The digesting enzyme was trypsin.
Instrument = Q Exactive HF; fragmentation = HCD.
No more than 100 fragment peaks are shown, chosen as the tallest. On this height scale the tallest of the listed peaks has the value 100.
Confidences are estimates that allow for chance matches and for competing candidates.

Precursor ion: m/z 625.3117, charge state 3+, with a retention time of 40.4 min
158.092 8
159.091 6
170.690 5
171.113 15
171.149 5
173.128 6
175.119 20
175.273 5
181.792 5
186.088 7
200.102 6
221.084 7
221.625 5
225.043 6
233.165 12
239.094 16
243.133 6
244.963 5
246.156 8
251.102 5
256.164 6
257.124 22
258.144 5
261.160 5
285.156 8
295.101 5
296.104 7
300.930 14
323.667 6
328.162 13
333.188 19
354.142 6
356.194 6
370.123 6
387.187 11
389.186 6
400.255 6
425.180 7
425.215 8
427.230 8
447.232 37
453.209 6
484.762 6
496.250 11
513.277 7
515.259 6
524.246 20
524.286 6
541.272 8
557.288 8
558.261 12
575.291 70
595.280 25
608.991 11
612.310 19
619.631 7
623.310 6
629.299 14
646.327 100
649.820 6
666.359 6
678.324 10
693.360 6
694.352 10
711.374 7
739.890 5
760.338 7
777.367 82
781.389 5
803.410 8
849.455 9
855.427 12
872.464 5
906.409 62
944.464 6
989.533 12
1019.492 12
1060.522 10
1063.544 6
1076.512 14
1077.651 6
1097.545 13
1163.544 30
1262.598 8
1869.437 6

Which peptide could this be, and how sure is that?
AANAGGVAVSGLEMAQNSAR (prob. 99%)

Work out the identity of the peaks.
y1-NH3 158.092; VA internal 171.113; y1 175.119; AN internal 186.088; AQ internal 200.102; LE internal 243.133; y2 246.156; b3 257.124; AVS internal 258.144; AGGV internal 285.156; y6++ 323.667; b4 328.162; y3 333.188; SGLE internal 387.187; y7++ 389.186; b6-NH3 425.180; y4 447.232; a7 513.277; b7-NH3 524.246; b7 541.272; y5-NH3 558.261; y5 575.291; b8-NH3 595.280; b8 612.310; prec-NH3+++ 619.631; y6-NH3 629.299; y6 646.327; b9-H2O 693.360; b9-NH3 694.352; b9 711.374; y7-NH3 760.338; y7 777.367; b10-NH3 781.389; b11 855.427; y8 906.409; y9 1019.492; y10 1076.512; y11 1163.544

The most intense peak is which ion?
That peak, m/z 646.327, is y6: the last 6 residues (AQNSAR), charge 1+.